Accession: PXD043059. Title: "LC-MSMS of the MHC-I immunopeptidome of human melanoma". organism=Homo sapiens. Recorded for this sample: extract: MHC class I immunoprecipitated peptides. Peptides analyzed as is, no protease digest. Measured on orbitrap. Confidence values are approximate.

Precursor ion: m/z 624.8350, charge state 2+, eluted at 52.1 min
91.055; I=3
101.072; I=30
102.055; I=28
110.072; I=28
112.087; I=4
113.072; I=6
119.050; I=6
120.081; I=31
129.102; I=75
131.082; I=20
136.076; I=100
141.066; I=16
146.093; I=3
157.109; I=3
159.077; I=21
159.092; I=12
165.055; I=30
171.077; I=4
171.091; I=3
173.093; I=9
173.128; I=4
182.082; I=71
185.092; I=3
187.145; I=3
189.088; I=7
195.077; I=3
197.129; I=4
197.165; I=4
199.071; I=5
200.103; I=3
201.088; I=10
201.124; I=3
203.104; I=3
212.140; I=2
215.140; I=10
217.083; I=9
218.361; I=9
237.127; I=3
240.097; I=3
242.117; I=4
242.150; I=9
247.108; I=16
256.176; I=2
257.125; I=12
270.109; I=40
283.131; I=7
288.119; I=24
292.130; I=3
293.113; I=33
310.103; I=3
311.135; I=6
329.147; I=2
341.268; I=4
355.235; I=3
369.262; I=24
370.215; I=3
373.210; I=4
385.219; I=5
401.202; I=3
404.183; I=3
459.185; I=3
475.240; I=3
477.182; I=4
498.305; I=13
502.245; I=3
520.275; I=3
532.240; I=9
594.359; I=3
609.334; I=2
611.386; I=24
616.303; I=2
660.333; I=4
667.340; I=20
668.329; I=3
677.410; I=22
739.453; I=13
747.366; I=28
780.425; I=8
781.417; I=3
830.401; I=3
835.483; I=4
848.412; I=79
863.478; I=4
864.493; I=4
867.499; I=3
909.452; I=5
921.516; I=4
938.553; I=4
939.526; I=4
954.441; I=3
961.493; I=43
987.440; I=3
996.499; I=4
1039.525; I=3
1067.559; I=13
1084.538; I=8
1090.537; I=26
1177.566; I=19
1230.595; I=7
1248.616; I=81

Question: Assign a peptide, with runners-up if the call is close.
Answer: KQQLLQQAEY (0.99)

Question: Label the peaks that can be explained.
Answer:
| m/z | ion |
|---|---|
| 101.072 | imm(Q) |
| 102.055 | imm(E) |
| 136.076 | imm(Y) |
| 182.082 | y1 |
| 293.113 | y2-H2O |
| 311.135 | internal QAE-H2O |
| 329.147 | internal QAE |
| 355.235 | internal QLL |
| 385.219 | b3 |
| 498.305 | b4 |
| 594.359 | b5-NH3 |
| 611.386 | b5 |
| 739.453 | b6 |
| 867.499 | b7 |
| 921.516 | b8-NH3 |
| 938.553 | b8 |